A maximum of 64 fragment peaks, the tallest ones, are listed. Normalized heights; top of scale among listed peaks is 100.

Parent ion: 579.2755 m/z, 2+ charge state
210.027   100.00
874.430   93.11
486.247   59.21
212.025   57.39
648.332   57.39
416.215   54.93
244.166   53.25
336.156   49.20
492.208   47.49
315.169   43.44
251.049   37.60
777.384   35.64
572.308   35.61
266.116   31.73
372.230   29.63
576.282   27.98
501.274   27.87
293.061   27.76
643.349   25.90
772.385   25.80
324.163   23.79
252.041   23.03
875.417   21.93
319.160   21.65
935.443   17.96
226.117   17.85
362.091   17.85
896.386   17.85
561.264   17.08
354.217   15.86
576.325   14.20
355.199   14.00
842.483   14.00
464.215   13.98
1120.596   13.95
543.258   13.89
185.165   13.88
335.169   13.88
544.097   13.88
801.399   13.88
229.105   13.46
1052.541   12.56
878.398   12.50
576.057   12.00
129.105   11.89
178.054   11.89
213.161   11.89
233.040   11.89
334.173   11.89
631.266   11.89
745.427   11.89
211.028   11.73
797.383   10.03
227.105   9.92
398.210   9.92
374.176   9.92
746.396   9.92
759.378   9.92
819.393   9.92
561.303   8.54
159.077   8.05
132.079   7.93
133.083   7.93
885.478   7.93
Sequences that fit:
* EGPPEFEQPK | firm, 99%
Formula: C52H76N12O18; Calculated monoisotopic mass: 1156.5401 Da; Precursor error: -3.1 ppm; Explained intensity: 33%; Precursor neutral mass: 1156.536 Da; Order not shown by the fragments: E1-G2, P9-K10
Peak identities:
210.027   100.00 <?>
874.430   93.11 <y7>
486.247   59.21 <y8^2+>
212.025   57.39 <?>
648.332   57.39 <y5>
416.215   54.93 <?>
244.166   53.25 <y2>
336.156   49.20 <?>
492.208   47.49 <b5-H2O>
315.169   43.44 <?>
251.049   37.60 <?>
777.384   35.64 <y6>
572.308   35.61 <?>
266.116   31.73 <b3-H2O>
372.230   29.63 <y3>
576.282   27.98 <?>
501.274   27.87 <y4>
293.061   27.76 <?>
643.349   25.90 <?>
772.385   25.80 <?>
324.163   23.79 <?>
252.041   23.03 <?>
875.417   21.93 <?>
319.160   21.65 <?>
935.443   17.96 <?>
226.117   17.85 <?>
362.091   17.85 <?>
896.386   17.85 <b8-H2O>
561.264   17.08 <?>
354.217   15.86 <y3-H2O>
576.325   14.20 <?>
355.199   14.00 <y3-NH3>
842.483   14.00 <?>
464.215   13.98 <?>
1120.596   13.95 <?>
543.258   13.89 <?>
185.165   13.88 <?>
335.169   13.88 <?>
544.097   13.88 <?>
801.399   13.88 <?>
229.105   13.46 <?>
1052.541   12.56 <?>
878.398   12.50 <?>
576.057   12.00 <?>
129.105   11.89 <?>
178.054   11.89 <?>
213.161   11.89 <?>
233.040   11.89 <?>
334.173   11.89 <?>
631.266   11.89 <?>
745.427   11.89 <?>
211.028   11.73 <?>
797.383   10.03 <?>
227.105   9.92 <?>
398.210   9.92 <?>
374.176   9.92 <?>
746.396   9.92 <?>
759.378   9.92 <y6-H2O>
819.393   9.92 <?>
561.303   8.54 <?>
159.077   8.05 <a2>
132.079   7.93 <?>
133.083   7.93 <?>
885.478   7.93 <?>

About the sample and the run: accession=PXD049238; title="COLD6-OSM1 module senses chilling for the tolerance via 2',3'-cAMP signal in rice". The sample was obtained from Oryza sativa. The study looks for proteins that interact with the chilling-tolerance protein COLD6 in rice. Chilling-treated seedlings of a COLD6ind-GFP transgenic line were used for anti-GFP co-immunoprecipitation followed by mass spectrometry to identify bound proteins. Conditions of this sample: material: seedlings; genotype: COLD6ind-GFP transgenic; treatment: chilling 4 °C; time: 1 h chilling, three-leaf stage; extract: anti-GFP immunoprecipitate. Proteolytic enzyme: trypsin. Source instrument: TripleTOF 5600.